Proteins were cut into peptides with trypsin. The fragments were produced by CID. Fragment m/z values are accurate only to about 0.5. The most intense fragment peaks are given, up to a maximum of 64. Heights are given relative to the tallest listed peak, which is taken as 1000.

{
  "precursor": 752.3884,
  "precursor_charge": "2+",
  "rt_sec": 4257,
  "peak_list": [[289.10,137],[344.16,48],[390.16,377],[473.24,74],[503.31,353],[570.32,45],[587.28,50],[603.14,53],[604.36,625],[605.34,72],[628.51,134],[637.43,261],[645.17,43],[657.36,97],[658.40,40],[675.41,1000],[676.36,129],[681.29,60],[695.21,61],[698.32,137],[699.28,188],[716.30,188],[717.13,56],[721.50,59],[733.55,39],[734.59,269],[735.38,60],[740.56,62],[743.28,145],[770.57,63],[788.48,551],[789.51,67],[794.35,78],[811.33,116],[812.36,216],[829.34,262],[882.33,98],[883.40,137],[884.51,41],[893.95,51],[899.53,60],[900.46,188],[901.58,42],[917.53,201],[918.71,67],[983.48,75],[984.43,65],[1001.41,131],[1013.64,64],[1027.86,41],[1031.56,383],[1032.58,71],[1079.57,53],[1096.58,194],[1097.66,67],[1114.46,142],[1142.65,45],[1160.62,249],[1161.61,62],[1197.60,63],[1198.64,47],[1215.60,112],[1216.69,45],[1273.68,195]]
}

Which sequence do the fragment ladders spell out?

Precursor m/z 752.3884, charge 2+, neutral mass 1502.762 Da.

Starting from water plus a proton (19.018), the y series reads from the C-terminus:
y 289.10: +270.08 = tentatively N + R, order unknown
y 390.16: +101.06 = T
y 503.31: +113.15 = L/I
y 604.36: +101.05 = T
y 675.41: +71.05 = A
y 788.48: +113.07 = L/I
y 917.53: +129.05 = E
y 1031.56: +114.03 = N
y 1160.62: +129.06 = E
y 1273.68: +113.06 = L/I
Remaining mass between the last y ion and MH+: 230.09 = tentatively D + D, or E + T, or M + V, order unknown

Start at 1.007 (a proton) and follow the b series from the N-terminus:
b 344.16: +343.15 = a gap that this step does not resolve
b 473.24: +129.08 = E
b 716.30: +243.06 = tentatively D + K/Q, or E + N, or G + W, or R + S, order unknown
b 829.34: +113.04 = L/I
b 900.46: +71.12 = A
b 1001.41: +100.95 = T
b 1114.46: +113.05 = L/I
b 1215.60: +101.14 = T
Step from the final b ion to the whole peptide (MH+ - H2O): 270.16 = tentatively N + R, order unknown

Combined: [gap 230.09]LENELATLT[gap 270.08]. These steps give only the mass of each gap. L = Leu or Ile.

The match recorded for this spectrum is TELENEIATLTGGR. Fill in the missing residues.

230.09: TE, 230.090 by calculation
270.08: GGR, 270.144 by calculation
Its calculated mass is 1502.758 Da, and the precursor gives 1502.762.

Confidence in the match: secure
Fragment annotation: y3 = 289.10, b3 = 344.16, y4 = 390.16, b4 = 473.24, y5 = 503.31, b5-NH3 = 570.32, y6 = 604.36, y6 M+1 = 605.34, y12-H2O²⁺ = 628.51, y12²⁺ = 637.43, y7-H2O = 657.36, y7 = 675.41, y7 M+1 = 676.36, b6-H2O = 698.32, b6-NH3 = 699.28, b6 = 716.30, b6 M+1 = 717.13, parent-H2O²⁺ = 743.28, y8-H2O = 770.57, y8 = 788.48, y8 M+1 = 789.51, b7-H2O = 811.33, b7-NH3 = 812.36, b7 = 829.34, b8-NH3 = 883.40, b8-NH3 M+1 = 884.51, y9-H2O = 899.53, b8 = 900.46, b8 M+1 = 901.58, y9 = 917.53, y9 M+1 = 918.71, b9-H2O = 983.48, b9 = 1001.41, y10-H2O = 1013.64, y10 = 1031.56, y10 M+1 = 1032.58, b10-H2O = 1096.58, b10 = 1114.46, y11-H2O = 1142.65, y11 = 1160.62, y11 M+1 = 1161.61, b11-H2O = 1197.60, b11 = 1215.60, b11 M+1 = 1216.69, y12 = 1273.68